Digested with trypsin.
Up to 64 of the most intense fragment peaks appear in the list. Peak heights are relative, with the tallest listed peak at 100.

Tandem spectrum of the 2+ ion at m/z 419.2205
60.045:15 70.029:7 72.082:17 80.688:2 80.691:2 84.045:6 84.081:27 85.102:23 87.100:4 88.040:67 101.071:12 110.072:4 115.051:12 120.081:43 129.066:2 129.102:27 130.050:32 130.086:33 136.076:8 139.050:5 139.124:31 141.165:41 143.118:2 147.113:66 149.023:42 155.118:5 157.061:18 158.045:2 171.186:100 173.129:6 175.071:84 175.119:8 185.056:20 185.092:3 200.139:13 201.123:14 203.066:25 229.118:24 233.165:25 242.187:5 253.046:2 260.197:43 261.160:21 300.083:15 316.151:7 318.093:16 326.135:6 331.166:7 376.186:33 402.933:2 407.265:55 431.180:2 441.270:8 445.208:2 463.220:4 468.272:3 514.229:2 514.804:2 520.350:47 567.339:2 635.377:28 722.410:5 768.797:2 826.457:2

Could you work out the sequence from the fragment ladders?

Since the precursor at m/z 419.2205 has charge 2+, its neutral mass is 836.426 Da.

The y series is read from the C-terminus and starts from water plus a proton (19.018):
y1 147.113: +128.095 = K
y2 260.197: +113.084 = L/I
y3 407.265: +147.068 = F
y4 520.350: +113.085 = L/I
y5 635.377: +115.027 = D
y6 722.410: +87.033 = S
Between the last y ion and the whole peptide (MH+): 115.02 = D

For the b series, read from the N-terminus and start from a proton (1.007):
b2 203.066: +202.059 = a gap that could be A + M, or D + S
b3 318.093: +115.027 = D
b4 431.180: +113.087 = L/I
MH+ - H2O - last b ion: 388.24 = residues not identified by this step

The spectrum is assigned to DSDIFIK, calculated mass 836.428 Da. The ladders do not distinguish L from I.

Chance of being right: 99%
Peak labels: 60.045 immonium S, 84.081 immonium K-NH3, 88.040 a(1), 120.081 immonium F, 129.102 y(1)-H2O, 130.086 y(1)-NH3, 147.113 y(1), 175.071 a(2), 185.056 b(2)-H2O, 201.123 internal-DI-CO, 203.066 b(2), 229.118 internal-DI, 233.165 internal-IF-CO, 242.187 y(2)-H2O, 260.197 y(2), 261.160 internal-IF, 300.083 b(3)-H2O, 316.151 internal-SDI, 318.093 b(3), 376.186 internal-DIF, 407.265 y(3), 431.180 b(4), 463.220 internal-SDIF, 520.350 y(4), 635.377 y(5), 722.410 y(6)